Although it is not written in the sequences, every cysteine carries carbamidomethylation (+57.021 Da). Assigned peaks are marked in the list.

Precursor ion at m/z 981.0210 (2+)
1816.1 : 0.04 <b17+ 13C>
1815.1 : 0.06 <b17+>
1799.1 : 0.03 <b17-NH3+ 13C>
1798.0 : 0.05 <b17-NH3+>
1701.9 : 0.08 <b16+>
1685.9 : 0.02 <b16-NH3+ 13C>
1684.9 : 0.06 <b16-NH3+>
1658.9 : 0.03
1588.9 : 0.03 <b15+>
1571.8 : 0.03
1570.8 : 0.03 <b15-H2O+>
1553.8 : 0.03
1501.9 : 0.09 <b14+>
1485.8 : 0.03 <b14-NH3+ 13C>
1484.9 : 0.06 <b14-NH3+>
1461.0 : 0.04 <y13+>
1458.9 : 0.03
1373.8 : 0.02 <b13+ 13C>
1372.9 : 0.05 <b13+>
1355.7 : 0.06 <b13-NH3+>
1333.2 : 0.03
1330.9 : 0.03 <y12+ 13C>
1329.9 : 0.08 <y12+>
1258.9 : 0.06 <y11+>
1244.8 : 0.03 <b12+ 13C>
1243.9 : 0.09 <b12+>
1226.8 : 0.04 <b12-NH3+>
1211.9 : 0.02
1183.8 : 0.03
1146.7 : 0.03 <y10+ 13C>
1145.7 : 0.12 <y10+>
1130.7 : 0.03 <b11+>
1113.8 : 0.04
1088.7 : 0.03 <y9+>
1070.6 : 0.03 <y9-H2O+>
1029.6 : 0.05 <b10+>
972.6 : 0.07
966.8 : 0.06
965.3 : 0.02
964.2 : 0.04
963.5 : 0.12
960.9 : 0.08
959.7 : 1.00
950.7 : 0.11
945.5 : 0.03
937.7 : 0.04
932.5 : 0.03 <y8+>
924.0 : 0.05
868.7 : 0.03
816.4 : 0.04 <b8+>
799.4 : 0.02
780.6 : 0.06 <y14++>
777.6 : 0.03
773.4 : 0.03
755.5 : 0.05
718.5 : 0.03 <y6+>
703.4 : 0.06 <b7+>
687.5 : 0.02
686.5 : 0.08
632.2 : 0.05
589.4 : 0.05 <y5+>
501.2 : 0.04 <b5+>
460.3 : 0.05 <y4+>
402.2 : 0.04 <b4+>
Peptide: (+43.01)-ATGEVMAIGRTLEESLLK, fairly high
Mods: carbamylation on the N-terminus; Formula: C83H145N23O29S; Calculated mass: 1960.0299 Da; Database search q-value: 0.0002; Source protein: Carbamoyl phosphate synthase pyrimidine-specific large chain (pyrAB, P25994); Location: 378-395; Protein's organism: Bacillus subtilis

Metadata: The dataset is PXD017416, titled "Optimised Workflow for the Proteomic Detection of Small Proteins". This one is from Bacillus subtilis subsp. subtilis str. 168. Sample conditions: strain: 168 trp+; material: cells; extract: Lys-C digest; method: LTQ Orbitrap Elite, CID. The method of fragmentation was CID. Fragment tolerance: 0.5 m/z.